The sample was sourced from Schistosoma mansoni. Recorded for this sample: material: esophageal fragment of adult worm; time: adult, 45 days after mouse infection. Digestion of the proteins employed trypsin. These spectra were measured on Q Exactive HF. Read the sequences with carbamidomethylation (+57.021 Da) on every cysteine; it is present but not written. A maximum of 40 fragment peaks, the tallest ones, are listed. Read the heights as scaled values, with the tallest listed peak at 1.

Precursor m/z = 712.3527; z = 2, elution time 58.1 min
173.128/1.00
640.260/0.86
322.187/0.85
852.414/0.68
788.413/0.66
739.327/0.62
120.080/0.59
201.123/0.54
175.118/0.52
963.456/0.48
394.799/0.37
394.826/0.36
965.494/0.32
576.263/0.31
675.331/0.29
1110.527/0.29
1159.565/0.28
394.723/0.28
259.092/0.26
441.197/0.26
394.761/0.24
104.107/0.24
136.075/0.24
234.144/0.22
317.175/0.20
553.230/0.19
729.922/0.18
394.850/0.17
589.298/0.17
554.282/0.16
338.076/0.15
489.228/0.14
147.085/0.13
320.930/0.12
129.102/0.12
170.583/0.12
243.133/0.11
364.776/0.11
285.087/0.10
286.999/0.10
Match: SLEELLVSGM(ox)DSK
Chance of being right: 0.99
Mods: oxidation on M10
Elemental formula: C59H102N14O24S
Calculated mass: 1422.6912 Da
Error: -0.3 ppm
Bond coverage: 7 of 12
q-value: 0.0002
Protein's organism: Schistosoma mansoni
Neutral mass: 1422.691 Da
Order not fixed by the main ion series: S1-L2, G9-D11, S12-K13
Fragment annotation:
y2	234.144
y5	553.230
y6	640.260
y7	739.327
y8	852.414
y9	965.494
b2	201.123
y1-H2O	129.102
y5-CH4SO	489.228
y6-CH4SO	576.263
y7-CH4SO	675.331
y8-CH4SO	788.413
b4-H2O	441.197
b5-H2O	554.282
a2	173.128